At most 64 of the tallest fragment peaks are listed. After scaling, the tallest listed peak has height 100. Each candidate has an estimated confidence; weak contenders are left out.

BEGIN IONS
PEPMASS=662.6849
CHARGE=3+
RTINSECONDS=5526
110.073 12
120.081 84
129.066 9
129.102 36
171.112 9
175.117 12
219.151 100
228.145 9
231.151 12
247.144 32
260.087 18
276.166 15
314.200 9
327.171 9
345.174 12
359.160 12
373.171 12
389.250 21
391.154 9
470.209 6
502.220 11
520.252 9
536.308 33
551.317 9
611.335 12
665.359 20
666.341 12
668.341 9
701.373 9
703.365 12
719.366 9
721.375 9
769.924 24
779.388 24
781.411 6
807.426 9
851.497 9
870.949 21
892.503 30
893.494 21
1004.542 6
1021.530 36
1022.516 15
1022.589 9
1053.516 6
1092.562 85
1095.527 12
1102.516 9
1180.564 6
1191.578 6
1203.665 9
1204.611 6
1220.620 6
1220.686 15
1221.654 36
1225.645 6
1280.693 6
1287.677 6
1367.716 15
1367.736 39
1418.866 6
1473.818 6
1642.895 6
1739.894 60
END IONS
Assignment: FVSDGIFKAELNEFLTR (prob. 99%)
Mods: none
Formula: C92H140N22O27
Calculated mass: 1985.0258 Da
Mass error: +3.5 ppm
Matched intensity: 50%
Cleavages seen: 9 of 16
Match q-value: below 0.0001
Neutral mass: 1985.033 Da
Ion assignments: F immonium = 120.081, internal GI = 171.112, y1 = 175.117, a2 = 219.151, b2 = 247.144, internal SDG = 260.087, y2 = 276.166, internal SDGI = 373.171, y3 = 389.250, y5 = 665.359, y7 = 892.503, y8 = 1021.530, y9 = 1092.562, y11 = 1367.736, y15 = 1739.894

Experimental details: Biological source: Cyprinus carpio. Recorded for this sample: material: skin mucus; treatment: Ichthyophthirius multifiliis exposure by cohabitation; time: 9 days post-exposure; group: exposed 9 days. Proteolytic enzyme: trypsin. The instrument in this experiment was TripleTOF 5600.